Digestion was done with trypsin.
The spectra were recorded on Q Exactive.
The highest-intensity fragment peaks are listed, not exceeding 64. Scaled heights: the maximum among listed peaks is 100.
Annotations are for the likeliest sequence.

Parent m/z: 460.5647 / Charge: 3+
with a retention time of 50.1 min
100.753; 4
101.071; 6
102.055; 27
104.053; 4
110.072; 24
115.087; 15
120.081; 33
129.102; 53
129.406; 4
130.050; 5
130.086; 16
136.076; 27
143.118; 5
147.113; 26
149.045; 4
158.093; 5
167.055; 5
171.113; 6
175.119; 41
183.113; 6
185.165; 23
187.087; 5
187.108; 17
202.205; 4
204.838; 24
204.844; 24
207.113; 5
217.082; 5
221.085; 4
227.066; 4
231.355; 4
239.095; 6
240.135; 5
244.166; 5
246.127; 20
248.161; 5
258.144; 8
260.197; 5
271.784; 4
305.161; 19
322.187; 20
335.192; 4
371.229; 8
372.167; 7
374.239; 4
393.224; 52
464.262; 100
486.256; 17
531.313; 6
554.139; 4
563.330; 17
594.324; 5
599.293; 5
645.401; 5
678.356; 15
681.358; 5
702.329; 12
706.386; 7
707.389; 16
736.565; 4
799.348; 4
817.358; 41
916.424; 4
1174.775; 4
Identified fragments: 175.12 -> y1 +R | 322.19 -> y2 +F | 393.22 -> y3 +A | 464.26 -> y4 +A | 563.33 -> y5 +V | 678.36 -> y6 +D | 258.14 -> b2 +KE | 371.23 -> b3 +L | 486.26 -> b4 +N[+0.9840] | 702.33 -> b6 +SE | 817.36 -> b7 +D | 916.42 -> b8 +V | 158.09 -> y1-NH3 | 305.16 -> y2-NH3 | 240.14 -> b2-H2O | 799.35 -> b7-H2O | 143.12 -> int VA-CO | 171.11 -> int VA | 217.08 -> int SE | 102.06 -> immonium E | 120.08 -> immonium F
Sequences that fit:
- KELN[+0.9840]SEDVAAFR	99%
PTMs: deamidation on N4
Monoisotopic mass: 1378.6729 Da
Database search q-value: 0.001
Residues whose order the peaks leave open: K1-E2, S5-E6